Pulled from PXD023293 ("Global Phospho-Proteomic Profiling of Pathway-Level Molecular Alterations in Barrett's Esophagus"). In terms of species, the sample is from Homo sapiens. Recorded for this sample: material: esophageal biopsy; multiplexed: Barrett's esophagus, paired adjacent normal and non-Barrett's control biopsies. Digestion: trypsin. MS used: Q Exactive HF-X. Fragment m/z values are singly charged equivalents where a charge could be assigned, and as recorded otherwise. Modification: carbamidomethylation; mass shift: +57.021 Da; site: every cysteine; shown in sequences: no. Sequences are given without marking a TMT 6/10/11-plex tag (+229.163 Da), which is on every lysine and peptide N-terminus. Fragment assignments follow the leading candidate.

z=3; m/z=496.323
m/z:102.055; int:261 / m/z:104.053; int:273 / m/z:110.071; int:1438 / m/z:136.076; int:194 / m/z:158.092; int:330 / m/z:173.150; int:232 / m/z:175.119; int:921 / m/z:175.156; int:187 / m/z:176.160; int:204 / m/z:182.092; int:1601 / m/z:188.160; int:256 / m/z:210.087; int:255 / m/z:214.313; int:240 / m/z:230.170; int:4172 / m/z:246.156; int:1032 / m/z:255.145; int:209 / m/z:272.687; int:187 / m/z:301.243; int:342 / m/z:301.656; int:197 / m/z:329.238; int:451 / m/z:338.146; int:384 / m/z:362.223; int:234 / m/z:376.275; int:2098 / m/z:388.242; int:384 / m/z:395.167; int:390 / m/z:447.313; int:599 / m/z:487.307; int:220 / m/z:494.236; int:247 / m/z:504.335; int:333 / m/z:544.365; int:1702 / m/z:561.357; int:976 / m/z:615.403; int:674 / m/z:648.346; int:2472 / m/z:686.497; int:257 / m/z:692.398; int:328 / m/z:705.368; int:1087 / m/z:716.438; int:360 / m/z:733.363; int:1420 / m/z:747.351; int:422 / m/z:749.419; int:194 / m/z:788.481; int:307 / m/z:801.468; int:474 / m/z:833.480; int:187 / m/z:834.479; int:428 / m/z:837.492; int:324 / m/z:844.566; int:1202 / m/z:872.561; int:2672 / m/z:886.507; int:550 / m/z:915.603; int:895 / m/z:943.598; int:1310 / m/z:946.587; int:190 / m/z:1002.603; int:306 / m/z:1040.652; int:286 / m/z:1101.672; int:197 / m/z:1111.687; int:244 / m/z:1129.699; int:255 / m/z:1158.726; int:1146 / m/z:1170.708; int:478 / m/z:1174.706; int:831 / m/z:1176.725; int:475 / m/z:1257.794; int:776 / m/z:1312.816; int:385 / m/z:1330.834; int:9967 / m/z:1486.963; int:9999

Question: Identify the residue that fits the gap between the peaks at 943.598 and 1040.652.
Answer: Taking the difference yields 97.054, in agreement with proline (P), residue mass 97.053.

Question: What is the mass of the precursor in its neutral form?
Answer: Neutral mass = 3 × (m/z − 1.00728) = 1485.947 Da.

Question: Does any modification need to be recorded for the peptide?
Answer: No, none.

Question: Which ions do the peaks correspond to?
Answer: 102.055: immonium E, 230.170: whole tag, 272.687: y3^2, 301.243: a1, 329.238: b1, 376.275: y1, 447.313: y2, 544.365: y3, 615.403: y4, 686.497: b2, 801.468: y6, 844.566: a4, 872.561: b4, 915.603: a5, 943.598: b5, 1040.652: b6, 1111.687: b7, 1158.726: y7, 1486.963: prec

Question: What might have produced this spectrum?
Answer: VKGEAPAK
Estimated confidence: 99%

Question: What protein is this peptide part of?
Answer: Nucleotide sugar transporter SLC35D1 (SLC35D1, Q9NTN3), residues 12 to 19.

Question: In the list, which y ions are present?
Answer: y1, y2, y3, y4, y6 and y7.

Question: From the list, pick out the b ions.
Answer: b1, b2, b4, b5, b6 and b7.